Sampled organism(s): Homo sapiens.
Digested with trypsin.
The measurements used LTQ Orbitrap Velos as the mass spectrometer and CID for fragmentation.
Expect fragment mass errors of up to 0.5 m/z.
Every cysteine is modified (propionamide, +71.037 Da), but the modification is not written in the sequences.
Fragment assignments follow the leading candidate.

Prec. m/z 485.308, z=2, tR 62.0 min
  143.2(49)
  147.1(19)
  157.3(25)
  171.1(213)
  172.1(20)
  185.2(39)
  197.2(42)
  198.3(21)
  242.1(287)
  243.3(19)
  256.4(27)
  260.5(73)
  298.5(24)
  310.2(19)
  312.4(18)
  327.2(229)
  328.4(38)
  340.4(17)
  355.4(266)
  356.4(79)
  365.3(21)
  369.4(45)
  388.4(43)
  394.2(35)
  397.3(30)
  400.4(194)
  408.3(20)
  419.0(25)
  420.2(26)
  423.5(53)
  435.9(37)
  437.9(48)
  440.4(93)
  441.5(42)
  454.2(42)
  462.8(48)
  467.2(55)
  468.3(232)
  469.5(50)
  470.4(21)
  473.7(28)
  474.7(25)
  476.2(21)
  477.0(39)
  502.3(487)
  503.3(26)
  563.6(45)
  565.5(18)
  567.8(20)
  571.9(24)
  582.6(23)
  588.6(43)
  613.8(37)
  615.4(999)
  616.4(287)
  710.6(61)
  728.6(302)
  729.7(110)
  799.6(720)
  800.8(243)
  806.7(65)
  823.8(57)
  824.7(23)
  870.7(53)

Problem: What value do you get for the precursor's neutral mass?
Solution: Multiplying (m/z − 1.00728) by 2 gives a neutral mass of 968.601 Da.

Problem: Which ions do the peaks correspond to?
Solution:
* 502.3 = y4
* 615.4 = y5 +I
* 728.6 = y6 +L
* 799.6 = y7 +A
* 400.4 = y7 2+
* 870.7 = y8 +A
* 171.1 = b2 +VA
* 242.1 = b3 +A
* 355.4 = b4 +L
* 468.3 = b5 +I
* 143.2 = a2
* 327.2 = a4
* 440.4 = a5
* 469.5 = b5 isotope
* 503.3 = y4 isotope
* 616.4 = y5 isotope
* 729.7 = y6 isotope
* 800.8 = y7 isotope

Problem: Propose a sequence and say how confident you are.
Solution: VAALIQKLN
Confidence: 0.99
Next best: none in contention

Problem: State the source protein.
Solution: Bleomycin hydrolase (BLMH, Q13867), residues 11 to 19.

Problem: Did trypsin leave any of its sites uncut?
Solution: Number missed: 1, directly after K7.

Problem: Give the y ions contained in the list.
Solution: y4, y5, y6, y7 and y8.